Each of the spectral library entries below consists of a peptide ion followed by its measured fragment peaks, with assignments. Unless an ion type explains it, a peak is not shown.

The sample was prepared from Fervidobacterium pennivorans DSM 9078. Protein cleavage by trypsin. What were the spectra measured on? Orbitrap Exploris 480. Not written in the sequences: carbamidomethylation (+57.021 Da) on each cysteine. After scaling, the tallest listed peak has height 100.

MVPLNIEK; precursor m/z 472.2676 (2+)
- mass = 129.102, relInt = 44, id = y1-H2O
- mass = 130.086, relInt = 10, id = y1-NH3
- mass = 147.112, relInt = 11, id = y1
- mass = 203.121, relInt = 100, id = a2
- mass = 231.116, relInt = 13, id = b2
- mass = 258.143, relInt = 4, id = y2-H2O
- mass = 276.156, relInt = 3, id = y2
- mass = 325.186, relInt = 34, id = internal-PLN
- mass = 357.214, relInt = 36, id = y6(2+)
- mass = 389.237, relInt = 5, id = y3
- mass = 438.269, relInt = 11, id = internal-PLNI
- mass = 486.256, relInt = 3, id = y4-NH3
- mass = 503.280, relInt = 18, id = y4
- mass = 567.311, relInt = 7, id = internal-PLNIE
- mass = 616.364, relInt = 14, id = y5
- mass = 713.418, relInt = 53, id = y6
Conf.: confident, 99%

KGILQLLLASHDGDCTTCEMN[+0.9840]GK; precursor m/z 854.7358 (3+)
- mass = 129.102, relInt = 100, id = y1-H2O
- mass = 130.086, relInt = 17, id = y1-NH3
- mass = 147.113, relInt = 37, id = y1
- mass = 186.124, relInt = 18, id = b2
- mass = 204.134, relInt = 50, id = y2
- mass = 288.084, relInt = 14, id = internal-DGD
- mass = 299.208, relInt = 15, id = b3
- mass = 319.163, relInt = 20, id = y3
- mass = 412.294, relInt = 12, id = b4
- mass = 450.204, relInt = 12, id = y4
- mass = 645.385, relInt = 13, id = b12(2+)
- mass = 731.415, relInt = 12, id = b14(2+)
- mass = 731.911, relInt = 13, id = b14(2+) iso1
- mass = 763.279, relInt = 13, id = y13(2+)
- mass = 766.527, relInt = 16, id = b7
- mass = 849.068, relInt = 17, id = parent-NH3(3+)
- mass = 879.610, relInt = 12, id = b8
- mass = 1037.687, relInt = 13, id = b10
- mass = 1101.423, relInt = 13, id = y9
- mass = 1273.436, relInt = 19, id = y11
- mass = 1388.475, relInt = 21, id = y12
Conf.: confident, 99%

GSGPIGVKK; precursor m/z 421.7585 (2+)
- mass = 127.050, relInt = 5, id = b2-H2O
- mass = 129.102, relInt = 86, id = y1-H2O
- mass = 130.086, relInt = 100, id = y1-NH3
- mass = 145.061, relInt = 9, id = b2
- mass = 147.113, relInt = 57, id = y1
- mass = 184.071, relInt = 9, id = b3-H2O
- mass = 275.207, relInt = 11, id = y2
- mass = 321.221, relInt = 17, id = y6(2+)
- mass = 349.732, relInt = 17, id = y7(2+)
- mass = 393.248, relInt = 7, id = y8(2+)
- mass = 431.296, relInt = 20, id = y4
- mass = 544.385, relInt = 11, id = y5
- mass = 641.433, relInt = 9, id = y6
- mass = 698.458, relInt = 13, id = y7
Conf.: confident, 99%